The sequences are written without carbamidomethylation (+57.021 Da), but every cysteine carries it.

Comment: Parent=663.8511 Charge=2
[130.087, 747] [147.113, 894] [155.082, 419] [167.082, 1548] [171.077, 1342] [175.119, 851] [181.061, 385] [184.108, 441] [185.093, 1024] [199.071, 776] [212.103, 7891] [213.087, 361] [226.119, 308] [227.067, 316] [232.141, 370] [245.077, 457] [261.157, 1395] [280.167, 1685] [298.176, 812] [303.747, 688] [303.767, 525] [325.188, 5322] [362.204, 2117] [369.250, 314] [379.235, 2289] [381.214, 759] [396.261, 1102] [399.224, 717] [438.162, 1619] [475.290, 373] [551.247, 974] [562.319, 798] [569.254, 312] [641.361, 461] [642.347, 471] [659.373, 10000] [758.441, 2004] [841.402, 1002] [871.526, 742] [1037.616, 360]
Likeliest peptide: EDPNLVPSITNK
Estimated probability: 0.99
Molecular formula: C57H95N15O21
Calculated monoisotopic mass: 1325.6827 Da
Matched intensity: 79%
Cleavages seen: 9 of 11
Residues whose order the peaks leave open: E1-D2, P3-N4
Annotated peaks:
[130.087, 747](y1-NH3) [147.113, 894](y1) [155.082, 419](unassigned) [167.082, 1548](int(PS-H2O)) [171.077, 1342](unassigned) [175.119, 851](unassigned) [181.061, 385](unassigned) [184.108, 441](int(PN-CO)) [185.093, 1024](int(PS)) [199.071, 776](unassigned) [212.103, 7891](int(PN)) [213.087, 361](int(DP)) [226.119, 308](unassigned) [227.067, 316](b2-H2O) [232.141, 370](unassigned) [245.077, 457](b2) [261.157, 1395](y2) [280.167, 1685](int(PSI-H2O)) [298.176, 812](int(PSI)) [303.747, 688](unassigned) [303.767, 525](unassigned) [325.188, 5322](int(PNL)) [362.204, 2117](y3) [369.250, 314](unassigned) [379.235, 2289](unassigned) [381.214, 759](unassigned) [396.261, 1102](unassigned) [399.224, 717](int(PSIT)) [438.162, 1619](b4-H2O) [475.290, 373](y4) [551.247, 974](b5-H2O) [562.319, 798](y5) [569.254, 312](b5) [641.361, 461](y6-H2O) [642.347, 471](y6-NH3) [659.373, 10000](y6) [758.441, 2004](y7) [841.402, 1002](unassigned) [871.526, 742](y8) [1037.616, 360](unassigned)

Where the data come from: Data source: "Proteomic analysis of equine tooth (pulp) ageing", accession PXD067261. Sample: Equus caballus. Label-free proteomics of horse cheek tooth dental pulp to characterise protein changes with ageing and dental disease. Teeth came from mature adult, old healthy and diseased (apical infection) horses, with old healthy teeth as age-matched controls for disease. Experimental condition: material: dental pulp of cheek tooth; extract: guanidine hydrochloride extract. Digestion of the proteins employed trypsin. Mass spectrometer: Q Exactive HF.